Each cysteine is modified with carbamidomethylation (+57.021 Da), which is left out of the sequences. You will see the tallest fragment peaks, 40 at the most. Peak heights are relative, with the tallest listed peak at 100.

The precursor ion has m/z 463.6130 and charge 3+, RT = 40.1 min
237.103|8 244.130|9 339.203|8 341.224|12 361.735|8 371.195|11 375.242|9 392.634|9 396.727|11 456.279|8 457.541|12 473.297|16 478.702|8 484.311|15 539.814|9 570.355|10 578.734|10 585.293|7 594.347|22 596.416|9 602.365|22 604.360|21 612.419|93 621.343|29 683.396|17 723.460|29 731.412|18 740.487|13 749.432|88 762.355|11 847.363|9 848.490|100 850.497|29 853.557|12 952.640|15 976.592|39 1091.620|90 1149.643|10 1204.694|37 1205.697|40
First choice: ALLDKVFELGRK, very strong, 99%
Error: -1.1 ppm; Matched intensity: 51%; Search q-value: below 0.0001; Taxon: Flavobacterium johnsoniae; Residues whose order the peaks leave open: A1-L2, E8-K12
Fragment matches:
| m/z | ion |
|---|---|
| 602.365 | y5 |
| 749.432 | y6 |
| 848.490 | y7 |
| 976.592 | y8 |
| 1091.620 | y9 |
| 1204.694 | y10 |
| 731.412 | y6-H2O |
| 594.347 | y10-NH3(2+) |
| 244.130 | internal-DK |
| 456.279 | internal-LDKV |
| 1205.697 | y10 isotope |

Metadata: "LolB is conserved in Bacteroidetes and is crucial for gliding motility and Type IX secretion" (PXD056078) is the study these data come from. Sample species: Flavobacterium johnsoniae. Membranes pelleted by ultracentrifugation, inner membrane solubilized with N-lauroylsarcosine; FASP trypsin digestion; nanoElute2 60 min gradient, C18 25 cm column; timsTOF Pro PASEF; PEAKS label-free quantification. Proteins were proteolysed with trypsin. Instrument of acquisition: timsTOF Pro.